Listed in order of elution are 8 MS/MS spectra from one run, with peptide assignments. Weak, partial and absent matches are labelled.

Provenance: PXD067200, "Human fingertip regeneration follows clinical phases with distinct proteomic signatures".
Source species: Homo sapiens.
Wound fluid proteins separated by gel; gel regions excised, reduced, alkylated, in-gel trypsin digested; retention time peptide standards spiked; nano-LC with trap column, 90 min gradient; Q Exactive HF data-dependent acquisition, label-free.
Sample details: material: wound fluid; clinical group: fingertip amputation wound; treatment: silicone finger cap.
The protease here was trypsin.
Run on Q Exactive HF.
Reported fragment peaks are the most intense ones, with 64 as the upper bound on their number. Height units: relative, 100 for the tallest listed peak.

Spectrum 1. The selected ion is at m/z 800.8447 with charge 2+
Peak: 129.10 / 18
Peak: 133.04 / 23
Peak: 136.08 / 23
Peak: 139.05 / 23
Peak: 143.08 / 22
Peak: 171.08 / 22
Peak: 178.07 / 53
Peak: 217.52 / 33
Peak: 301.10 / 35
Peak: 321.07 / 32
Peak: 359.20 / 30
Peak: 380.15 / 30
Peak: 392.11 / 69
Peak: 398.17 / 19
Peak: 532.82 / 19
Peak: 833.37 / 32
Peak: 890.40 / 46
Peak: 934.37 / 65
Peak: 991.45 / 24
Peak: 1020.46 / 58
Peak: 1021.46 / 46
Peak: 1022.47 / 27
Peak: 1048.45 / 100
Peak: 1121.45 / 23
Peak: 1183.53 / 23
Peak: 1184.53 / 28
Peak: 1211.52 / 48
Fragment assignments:
359.20,y3 +SPR
833.37,y7
890.40,y8 +G
991.45,y9 +T
1048.45,y10 +G
1211.52,y11 +Y
136.08,Y immonium
Possible identities:
- GGSTSYGTGS[+27.9949]ETESPR [less likely]
- GGSTSYGTGSET[+27.9949]ESPR [less likely]

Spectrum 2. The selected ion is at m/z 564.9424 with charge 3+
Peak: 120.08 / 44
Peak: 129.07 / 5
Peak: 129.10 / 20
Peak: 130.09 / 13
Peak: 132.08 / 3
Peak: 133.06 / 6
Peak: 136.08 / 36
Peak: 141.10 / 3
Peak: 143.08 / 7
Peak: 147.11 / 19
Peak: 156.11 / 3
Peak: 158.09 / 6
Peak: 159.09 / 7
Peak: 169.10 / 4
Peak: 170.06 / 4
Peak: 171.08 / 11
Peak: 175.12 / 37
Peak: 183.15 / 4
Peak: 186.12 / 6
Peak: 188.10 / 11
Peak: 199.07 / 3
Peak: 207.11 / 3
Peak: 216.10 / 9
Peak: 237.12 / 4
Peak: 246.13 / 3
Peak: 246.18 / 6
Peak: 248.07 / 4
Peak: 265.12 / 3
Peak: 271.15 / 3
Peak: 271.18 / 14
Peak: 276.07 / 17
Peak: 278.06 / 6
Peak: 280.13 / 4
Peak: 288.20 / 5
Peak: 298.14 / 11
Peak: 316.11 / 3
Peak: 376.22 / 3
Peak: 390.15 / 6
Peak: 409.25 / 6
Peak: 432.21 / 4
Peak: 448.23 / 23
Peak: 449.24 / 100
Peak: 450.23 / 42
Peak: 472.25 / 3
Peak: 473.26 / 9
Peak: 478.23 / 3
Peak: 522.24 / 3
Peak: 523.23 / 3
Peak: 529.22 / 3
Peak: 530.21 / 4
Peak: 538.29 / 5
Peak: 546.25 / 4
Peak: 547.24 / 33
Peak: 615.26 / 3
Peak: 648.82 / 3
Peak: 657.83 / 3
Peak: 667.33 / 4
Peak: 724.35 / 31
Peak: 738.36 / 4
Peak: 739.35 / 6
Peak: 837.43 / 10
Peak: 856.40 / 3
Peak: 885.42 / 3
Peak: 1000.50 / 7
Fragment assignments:
147.11,y1 +K
246.18,y2 +V
409.25,y3 +Y
538.29,y4 +E
667.33,y5 +E
724.35,y6 +G
837.43,y7 +L
1000.50,y8 +Y
657.83,y10(2+) +EK[+57.0215]
739.35,y11(2+) +Y
216.10,b2 +NT
129.10,y1-18
130.09,y1-17
648.82,y10-18(2+)
199.07,b2-17
188.10,a2
316.11,GEE internal
478.23,YEK[+57.0215] internal
136.08,Y immonium
Possible identities:
- NTYEK[+57.0215]YLGEEYVK [about even]
- NTYE[+57.0215]KYLGEEYVK [less likely]

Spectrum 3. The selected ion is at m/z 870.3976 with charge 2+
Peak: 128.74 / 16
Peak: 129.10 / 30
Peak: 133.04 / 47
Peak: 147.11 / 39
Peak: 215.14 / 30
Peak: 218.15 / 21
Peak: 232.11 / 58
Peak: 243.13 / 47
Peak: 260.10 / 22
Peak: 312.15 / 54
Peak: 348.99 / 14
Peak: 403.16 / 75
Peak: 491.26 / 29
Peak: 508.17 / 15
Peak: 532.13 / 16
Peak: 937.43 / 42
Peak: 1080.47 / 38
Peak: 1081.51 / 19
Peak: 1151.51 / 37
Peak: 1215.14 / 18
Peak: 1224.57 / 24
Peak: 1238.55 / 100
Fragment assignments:
147.11,y1 +K
218.15,y2 +A
491.26,y4 +C[+57.0215]I
937.43,y8
1080.47,y9 +E[+14.0157]
1151.51,y10 +A
1238.55,y11 +S
243.13,b2 +IE
403.16,b3 +C[+57.0215]
129.10,y1-18
215.14,a2
232.11,C[+57.0215]V-28 internal
260.10,C[+57.0215]V internal
133.04,C(cam) immonium
Possible identities:
- IEC[+57.0215]VSAE[+14.0157]TTEDC[+57.0215]IAK [highly likely]

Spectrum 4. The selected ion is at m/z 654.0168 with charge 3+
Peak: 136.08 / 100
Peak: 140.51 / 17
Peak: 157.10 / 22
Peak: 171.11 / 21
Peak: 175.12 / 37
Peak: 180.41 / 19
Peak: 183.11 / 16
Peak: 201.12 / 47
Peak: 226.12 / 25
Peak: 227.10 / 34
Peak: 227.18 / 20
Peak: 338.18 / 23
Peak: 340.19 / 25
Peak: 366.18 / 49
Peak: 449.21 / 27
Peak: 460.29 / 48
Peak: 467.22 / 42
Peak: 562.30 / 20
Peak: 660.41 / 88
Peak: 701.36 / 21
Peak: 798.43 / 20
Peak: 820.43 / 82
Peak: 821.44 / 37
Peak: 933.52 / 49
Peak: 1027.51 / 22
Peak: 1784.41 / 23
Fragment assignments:
175.12,y1 +R
460.29,y4 +ATL
660.41,y6 +TV
820.43,y7 +C[+57.0215]
933.52,y8 +L
366.18,b3 +[+27.9949]-SLH
467.22,b4 +T
1027.51,b9
701.36,b12(2+) +LC[+57.0215]T
449.21,b4-18
562.30,b5-18
201.12,a2
338.18,a3
171.11,VA internal
Possible identities:
- [+27.9949]-SLHTLFGDKLC[+57.0215]TVATLR [about even]
- SLHT[+27.9949]LFGDKLC[+57.0215]TVATLR [less likely]
- S[+27.9949]LHTLFGDKLC[+57.0215]TVATLR [less likely]

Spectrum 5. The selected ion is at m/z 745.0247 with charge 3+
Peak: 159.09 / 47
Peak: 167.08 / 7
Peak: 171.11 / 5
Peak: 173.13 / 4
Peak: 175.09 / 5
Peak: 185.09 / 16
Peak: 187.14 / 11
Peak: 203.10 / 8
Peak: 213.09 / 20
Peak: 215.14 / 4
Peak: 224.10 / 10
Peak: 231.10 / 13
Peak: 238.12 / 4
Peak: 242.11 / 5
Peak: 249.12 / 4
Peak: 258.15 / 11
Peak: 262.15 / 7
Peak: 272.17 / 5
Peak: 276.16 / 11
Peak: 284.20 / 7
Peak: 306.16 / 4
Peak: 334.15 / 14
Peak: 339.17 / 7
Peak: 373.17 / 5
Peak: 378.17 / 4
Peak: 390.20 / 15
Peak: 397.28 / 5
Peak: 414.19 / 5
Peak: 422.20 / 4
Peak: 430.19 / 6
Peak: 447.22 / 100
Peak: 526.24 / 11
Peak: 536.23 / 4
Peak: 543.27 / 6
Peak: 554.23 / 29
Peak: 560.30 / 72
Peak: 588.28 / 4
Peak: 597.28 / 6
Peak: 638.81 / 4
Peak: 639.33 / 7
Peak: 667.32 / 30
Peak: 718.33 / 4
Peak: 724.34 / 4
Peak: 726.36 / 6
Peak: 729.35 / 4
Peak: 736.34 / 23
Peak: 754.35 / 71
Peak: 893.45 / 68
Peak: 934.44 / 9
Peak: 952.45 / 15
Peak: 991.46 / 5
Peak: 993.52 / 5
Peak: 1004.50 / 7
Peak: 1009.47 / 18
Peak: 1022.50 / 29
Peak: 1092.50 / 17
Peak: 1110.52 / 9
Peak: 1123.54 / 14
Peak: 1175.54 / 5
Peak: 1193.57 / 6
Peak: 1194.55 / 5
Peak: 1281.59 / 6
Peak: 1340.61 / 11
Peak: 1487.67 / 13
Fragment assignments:
276.16,y2 +EK
390.20,y3 +N
447.22,y4 +G
560.30,y5 +L
893.45,y7 +FW
1022.50,y8 +E
1123.54,y9 +T
1281.59,y11 +GT
213.09,b2 +[+26.0157]-EG
554.23,b5 +FGH
667.32,b6 +L
754.35,b7 +S
952.45,b9 +PT
1009.47,b10 +G
1110.52,b11 +T
1340.61,b13 +TE
1487.67,b14 +F
258.15,y2-18
373.17,y3-17
430.19,y4-17
543.27,y5-17
729.35,y6-17
1004.50,y8-18
536.23,b5-18
736.34,b7-18
934.44,b9-18
991.46,b10-18
1092.50,b11-18
1193.57,b12-18
597.28,b12-18(2+)
185.09,a2
526.24,a5
639.33,a6
726.36,a7
171.11,LG internal
203.10,TT internal
231.10,TE internal
306.16,FW-28 internal
334.15,FW internal
159.09,W immonium
Possible identities:
- [+26.0157]-EGFGHLSPTGTTEFWLGNEK [highly likely]

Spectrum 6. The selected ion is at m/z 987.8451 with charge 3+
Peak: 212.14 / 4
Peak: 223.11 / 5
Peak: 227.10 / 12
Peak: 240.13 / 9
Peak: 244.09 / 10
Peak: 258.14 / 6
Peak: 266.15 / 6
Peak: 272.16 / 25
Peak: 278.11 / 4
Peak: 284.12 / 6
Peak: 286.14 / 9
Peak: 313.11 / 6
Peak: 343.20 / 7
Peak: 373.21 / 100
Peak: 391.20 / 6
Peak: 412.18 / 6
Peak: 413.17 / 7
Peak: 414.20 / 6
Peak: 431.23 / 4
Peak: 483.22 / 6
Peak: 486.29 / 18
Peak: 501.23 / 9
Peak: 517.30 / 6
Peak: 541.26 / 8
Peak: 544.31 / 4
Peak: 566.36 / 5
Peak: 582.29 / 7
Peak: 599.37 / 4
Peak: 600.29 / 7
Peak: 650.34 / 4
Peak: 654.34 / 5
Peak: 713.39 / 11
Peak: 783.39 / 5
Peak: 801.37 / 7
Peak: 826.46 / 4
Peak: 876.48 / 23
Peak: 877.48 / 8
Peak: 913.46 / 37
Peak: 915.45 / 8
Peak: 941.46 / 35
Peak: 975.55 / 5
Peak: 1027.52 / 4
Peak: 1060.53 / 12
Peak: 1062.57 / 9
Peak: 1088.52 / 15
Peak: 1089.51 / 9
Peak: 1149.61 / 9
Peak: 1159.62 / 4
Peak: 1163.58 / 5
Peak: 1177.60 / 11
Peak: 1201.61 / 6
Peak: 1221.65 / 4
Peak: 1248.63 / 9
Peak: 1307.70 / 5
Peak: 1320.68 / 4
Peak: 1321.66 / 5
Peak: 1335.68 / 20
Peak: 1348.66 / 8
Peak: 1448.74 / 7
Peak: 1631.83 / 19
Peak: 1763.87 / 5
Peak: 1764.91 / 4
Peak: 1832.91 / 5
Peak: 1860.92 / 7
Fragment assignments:
373.21,y3 +PEK
486.29,y4 +L
599.37,y5 +L
876.48,y7 +YN
975.55,y8 +V
1062.57,y9 +S
1177.60,y10 +S[+27.9949]
1248.63,y11 +A
1335.68,y12 +S
1448.74,y13 +L
1763.87,y16 +DAE
1860.92,y17 +P
286.14,b3 +AVD
414.20,b4 +Q
501.23,b5 +S
600.29,b6 +V
713.39,b7 +L
826.46,b8 +L
1631.83,y15-17
483.22,b5-18
582.29,b6-18
941.46,b18-18(2+)
258.14,a3
227.10,PE internal
244.09,DQ internal
272.16,LSA internal
278.11,YN internal
284.12,PDA internal
391.20,YNL internal
413.17,PDAE internal
Possible identities:
- AVDQSVLLM[+15.9949]KPDAELSAS[+27.9949]SVYNLLPEK [about even]
- AVDQSVLLM[+15.9949]KPDAELS[+27.9949]ASSVYNLLPEK [less likely]
- AVDQSVLLM[+15.9949]KPDAELSASS[+27.9949]VYNLLPEK [less likely]

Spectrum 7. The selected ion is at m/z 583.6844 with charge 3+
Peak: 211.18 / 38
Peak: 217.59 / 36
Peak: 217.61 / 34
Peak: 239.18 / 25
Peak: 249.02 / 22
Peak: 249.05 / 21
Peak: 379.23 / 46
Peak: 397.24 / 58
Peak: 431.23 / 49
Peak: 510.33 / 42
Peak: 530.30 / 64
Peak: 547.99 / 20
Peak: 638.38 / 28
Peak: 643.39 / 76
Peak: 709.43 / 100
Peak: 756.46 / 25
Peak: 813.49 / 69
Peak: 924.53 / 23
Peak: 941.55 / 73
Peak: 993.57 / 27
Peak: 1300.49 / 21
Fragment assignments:
431.23,y4
530.30,y5 +V
643.39,y6 +L
756.46,y7 +L
813.49,y8 +G
941.55,y9 +Q
239.18,b2 +[+26.0157]-VL
397.24,b4 +SA
510.33,b5 +L
638.38,b6 +Q
709.43,b7 +A
993.57,b10 +VQG
924.53,y9-17
379.23,b4-18
211.18,a2
Possible identities:
- [+26.0157]-VLSALQAVQGLLVAQGR [highly likely]

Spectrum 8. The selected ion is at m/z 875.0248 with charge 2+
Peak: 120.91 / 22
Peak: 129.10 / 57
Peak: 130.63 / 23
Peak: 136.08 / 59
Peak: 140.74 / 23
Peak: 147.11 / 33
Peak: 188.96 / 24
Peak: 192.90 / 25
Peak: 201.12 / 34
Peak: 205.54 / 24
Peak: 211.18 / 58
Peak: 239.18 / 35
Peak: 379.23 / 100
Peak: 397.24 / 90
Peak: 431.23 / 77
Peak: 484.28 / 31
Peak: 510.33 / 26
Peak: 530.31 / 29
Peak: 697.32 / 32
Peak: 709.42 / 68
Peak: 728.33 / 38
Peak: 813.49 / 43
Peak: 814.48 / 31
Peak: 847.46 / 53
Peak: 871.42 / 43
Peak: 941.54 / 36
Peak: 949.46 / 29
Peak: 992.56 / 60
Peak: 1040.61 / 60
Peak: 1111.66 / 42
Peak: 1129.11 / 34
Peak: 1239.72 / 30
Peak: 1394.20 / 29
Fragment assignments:
431.23,y4
530.31,y5 +V
813.49,y8 +GLL
941.54,y9 +Q
1040.61,y10 +V
1111.66,y11 +A
1239.72,y12 +Q
239.18,b2 +[+26.0157]-VL
397.24,b4 +SA
510.33,b5 +L
709.42,b7 +QA
379.23,b4-18
211.18,a2
201.12,LS internal
Possible identities:
- [+26.0157]-VLSALQAVQGLLVAQGR [highly likely]